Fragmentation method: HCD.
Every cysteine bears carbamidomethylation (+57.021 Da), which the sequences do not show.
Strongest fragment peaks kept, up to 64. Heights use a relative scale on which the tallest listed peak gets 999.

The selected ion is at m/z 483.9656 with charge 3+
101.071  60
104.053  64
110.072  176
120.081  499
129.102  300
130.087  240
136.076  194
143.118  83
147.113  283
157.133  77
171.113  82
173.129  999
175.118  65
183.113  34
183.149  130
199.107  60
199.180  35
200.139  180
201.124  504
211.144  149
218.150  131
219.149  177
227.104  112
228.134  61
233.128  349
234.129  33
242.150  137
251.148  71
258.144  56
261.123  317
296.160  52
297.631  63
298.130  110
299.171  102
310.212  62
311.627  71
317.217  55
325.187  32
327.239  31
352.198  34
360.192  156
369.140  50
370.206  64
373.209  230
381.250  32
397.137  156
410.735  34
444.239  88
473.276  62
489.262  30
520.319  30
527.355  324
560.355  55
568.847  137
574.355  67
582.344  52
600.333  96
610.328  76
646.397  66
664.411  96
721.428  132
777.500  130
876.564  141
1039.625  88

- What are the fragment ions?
  - 147.113: y1
- 218.150: y2
- 317.217: y3
- 527.355: y5
- 664.411: y6
- 777.500: y7
- 876.564: y8
- 1039.625: y9
- 520.319: y9++
- 568.847: y10++
- 201.124: b2
- 129.102: y1-H2O
- 130.087: y1-NH3
- 200.139: y2-H2O
- 183.113: b2-H2O
- 173.129: a2
- 143.118: int. VA-CO
- 171.113: int. VA
- 183.149: int. LP-CO
- 211.144: int. LP
- 233.128: int. PY-CO
- 251.148: int. LH
- 261.123: int. PY
- 310.212: int. PLV
- 360.192: int. PYV
- 381.250: int. PLVA
- 473.276: int. LPYV
- 110.072: Imm-H
- 136.076: Imm-Y

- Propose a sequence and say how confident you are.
  SLLPYVLHPLVAK
Match confidence: 99%

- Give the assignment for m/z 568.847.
  The peak at m/z 568.847 is y10++: the last 10 residues (PYVLHPLVAK), charge 2+.